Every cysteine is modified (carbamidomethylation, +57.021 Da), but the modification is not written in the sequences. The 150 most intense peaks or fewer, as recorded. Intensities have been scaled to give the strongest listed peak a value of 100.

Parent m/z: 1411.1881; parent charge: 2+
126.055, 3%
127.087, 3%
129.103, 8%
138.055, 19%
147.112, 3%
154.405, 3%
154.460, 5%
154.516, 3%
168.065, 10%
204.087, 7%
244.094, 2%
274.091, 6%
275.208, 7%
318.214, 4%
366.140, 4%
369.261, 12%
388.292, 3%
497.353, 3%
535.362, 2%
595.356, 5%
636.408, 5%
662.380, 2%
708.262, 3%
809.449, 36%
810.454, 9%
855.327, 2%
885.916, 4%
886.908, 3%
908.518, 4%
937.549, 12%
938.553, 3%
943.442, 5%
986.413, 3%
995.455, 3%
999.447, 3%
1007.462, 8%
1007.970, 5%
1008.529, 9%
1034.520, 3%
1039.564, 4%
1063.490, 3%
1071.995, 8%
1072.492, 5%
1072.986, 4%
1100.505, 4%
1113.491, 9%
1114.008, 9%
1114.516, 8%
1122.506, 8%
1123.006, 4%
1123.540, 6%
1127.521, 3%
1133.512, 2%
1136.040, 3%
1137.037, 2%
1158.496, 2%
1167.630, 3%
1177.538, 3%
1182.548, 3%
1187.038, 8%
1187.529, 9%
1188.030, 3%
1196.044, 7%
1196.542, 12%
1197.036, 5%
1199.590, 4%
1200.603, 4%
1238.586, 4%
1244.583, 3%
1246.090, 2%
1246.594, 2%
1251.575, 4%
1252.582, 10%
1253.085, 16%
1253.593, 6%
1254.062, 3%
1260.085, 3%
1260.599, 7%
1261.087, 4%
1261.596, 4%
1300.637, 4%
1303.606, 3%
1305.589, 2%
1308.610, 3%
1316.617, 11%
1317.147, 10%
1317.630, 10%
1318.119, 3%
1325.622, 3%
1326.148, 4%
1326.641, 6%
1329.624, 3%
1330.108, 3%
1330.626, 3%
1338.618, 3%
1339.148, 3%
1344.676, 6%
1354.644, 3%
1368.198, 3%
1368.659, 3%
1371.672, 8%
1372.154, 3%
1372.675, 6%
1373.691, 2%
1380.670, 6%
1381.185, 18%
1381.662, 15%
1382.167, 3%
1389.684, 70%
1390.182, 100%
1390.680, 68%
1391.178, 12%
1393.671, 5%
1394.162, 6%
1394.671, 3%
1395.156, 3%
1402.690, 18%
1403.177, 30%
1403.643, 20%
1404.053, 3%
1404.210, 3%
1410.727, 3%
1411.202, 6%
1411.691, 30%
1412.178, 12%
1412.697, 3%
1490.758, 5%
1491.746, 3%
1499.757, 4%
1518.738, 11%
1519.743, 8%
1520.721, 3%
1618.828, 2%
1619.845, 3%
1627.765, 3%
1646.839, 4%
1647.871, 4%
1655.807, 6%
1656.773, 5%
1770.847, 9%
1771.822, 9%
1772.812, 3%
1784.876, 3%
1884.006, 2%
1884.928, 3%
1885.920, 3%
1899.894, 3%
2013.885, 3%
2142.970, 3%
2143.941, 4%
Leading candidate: LVRPEVDVMCTAFHDNEETFLK[+43.0058]K, 85%
Modified residues: carbamylation on K22
Formula: C123H193N33O39S2
Calculated monoisotopic mass: 2820.3575 Da
Intensity explained: 31%
Backbone bonds with an ion: 18 of 22
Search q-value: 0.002
Organism: Homo sapiens
Measured neutral mass: 2820.362 Da
Peak labels: y1-18 = 129.10, y1 = 147.11, y2 = 318.21, b3 = 369.26, b5 = 595.36, y5-17 = 662.38, b7 = 809.45, b7 isotope = 810.45, b15^2+ = 885.92, b8 = 908.52, b17^2+ = 1007.46, b17^2+ isotope = 1007.97, y8-17 = 1034.52, b9 = 1039.56, b18^2+ = 1072.00, b18^2+ isotope = 1072.49, b18^2+ 2nd isotope = 1072.99, b19-18^2+ = 1113.49, y18^2+ = 1114.01, y18^2+ isotope = 1114.52, b19^2+ = 1122.51, b19^2+ isotope = 1123.01, b10-17 = 1182.55, b20-18^2+ = 1187.04, b20-18^2+ isotope = 1187.53, b20-18^2+ 2nd isotope = 1188.03, b20^2+ = 1196.04, b20^2+ isotope = 1196.54, b20^2+ 2nd isotope = 1197.04, b10 = 1199.59, b10 isotope = 1200.60, b21^2+ = 1252.58, b21^2+ isotope = 1253.09, b21^2+ 2nd isotope = 1253.59, b11 = 1300.64, y10 = 1303.61, b22-17^2+ = 1329.62, y22^2+ = 1354.64, b12 = 1371.67, b12 isotope = 1372.68, parent-17^2+ = 1402.69, a13 = 1490.76, b13 = 1518.74, b13 isotope = 1519.74, b14 = 1655.81, b15 = 1770.85, b17 = 2013.89, b18 = 2142.97

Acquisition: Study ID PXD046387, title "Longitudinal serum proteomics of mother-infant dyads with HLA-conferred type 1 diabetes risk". The sample originates from Homo sapiens. Sample conditions: material: cord blood serum; clinical group: HLA-conferred type 1 diabetes risk; time: birth. The protease used was trypsin. Spectra from Q Exactive HF, fragmentation method HCD.